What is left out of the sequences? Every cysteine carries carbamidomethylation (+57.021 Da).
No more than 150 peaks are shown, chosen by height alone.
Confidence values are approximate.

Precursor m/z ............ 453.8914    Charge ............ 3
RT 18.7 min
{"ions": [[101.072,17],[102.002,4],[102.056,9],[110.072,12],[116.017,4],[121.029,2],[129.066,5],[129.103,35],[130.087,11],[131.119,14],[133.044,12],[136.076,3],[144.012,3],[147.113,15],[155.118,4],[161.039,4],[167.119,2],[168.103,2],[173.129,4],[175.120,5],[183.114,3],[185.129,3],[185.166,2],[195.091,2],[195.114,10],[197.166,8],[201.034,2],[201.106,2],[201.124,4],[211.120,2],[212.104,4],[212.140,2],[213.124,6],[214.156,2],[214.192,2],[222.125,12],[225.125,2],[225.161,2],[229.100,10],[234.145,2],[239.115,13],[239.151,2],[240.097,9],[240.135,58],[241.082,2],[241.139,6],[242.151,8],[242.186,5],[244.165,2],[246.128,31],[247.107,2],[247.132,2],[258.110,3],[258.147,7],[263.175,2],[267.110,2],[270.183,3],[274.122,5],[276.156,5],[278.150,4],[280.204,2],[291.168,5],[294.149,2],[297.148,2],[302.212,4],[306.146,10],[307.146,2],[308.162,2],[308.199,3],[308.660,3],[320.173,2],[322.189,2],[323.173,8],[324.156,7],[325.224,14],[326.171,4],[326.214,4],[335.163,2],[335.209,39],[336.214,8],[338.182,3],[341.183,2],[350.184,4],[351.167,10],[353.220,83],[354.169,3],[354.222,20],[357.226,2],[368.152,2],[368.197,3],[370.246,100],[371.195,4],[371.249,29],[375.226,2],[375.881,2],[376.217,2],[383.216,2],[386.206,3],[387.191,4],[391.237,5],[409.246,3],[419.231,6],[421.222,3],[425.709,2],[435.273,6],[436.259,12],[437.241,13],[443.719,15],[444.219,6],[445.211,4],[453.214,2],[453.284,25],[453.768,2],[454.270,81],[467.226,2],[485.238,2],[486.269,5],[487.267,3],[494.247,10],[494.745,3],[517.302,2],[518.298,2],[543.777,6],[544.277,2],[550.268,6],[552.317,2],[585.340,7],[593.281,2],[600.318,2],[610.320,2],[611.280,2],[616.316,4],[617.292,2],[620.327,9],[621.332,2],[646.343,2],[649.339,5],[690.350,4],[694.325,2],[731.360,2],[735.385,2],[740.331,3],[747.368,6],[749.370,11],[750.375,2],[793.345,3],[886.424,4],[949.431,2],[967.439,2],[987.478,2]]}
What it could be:
- CLVTHEGSTVEK - 99%
Modified residues: only the fixed ones
Elemental formula: C56H94N16O21S
Intensity explained: 20%
Cleavages seen: 9 of 11
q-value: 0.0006
Precursor neutral mass: 1358.652 Da
Order not shown by the fragments: G7-T9
Fragment assignments: immonium E (102.056) | immonium H (110.072) | y1-H2O (129.103) | y1-NH3 (130.087) | a1 (133.044) | y1 (147.113) | a2 (246.128) | a2 isotope (247.132) | y2-H2O (258.147) | b2 (274.122) | y2 (276.156) | b5-H2O 2+ (297.148) | y3 (375.226) | y8 2+ (443.719) | y8 2+ isotope (444.219) | y9-H2O 2+ (485.238) | y9 2+ (494.247) | y9 2+ isotope (494.745) | y10 2+ (543.777) | y10 2+ isotope (544.277) | y11 2+ (600.318) | y6 (620.327) | y6 isotope (621.332) | y7-H2O (731.360) | y7 (749.370) | y7 isotope (750.375) | y8 (886.424) | b9-H2O (967.439) | y9 (987.478)

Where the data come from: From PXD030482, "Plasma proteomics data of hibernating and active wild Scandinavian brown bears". Sample origin: Ursus arctos arctos. Recorded for this sample: material: blood plasma (EDTA); extract: 50K MWCO filter permeate. Digestion: trypsin. The fragmentation method was HCD, and the measurements were made on Q Exactive HF.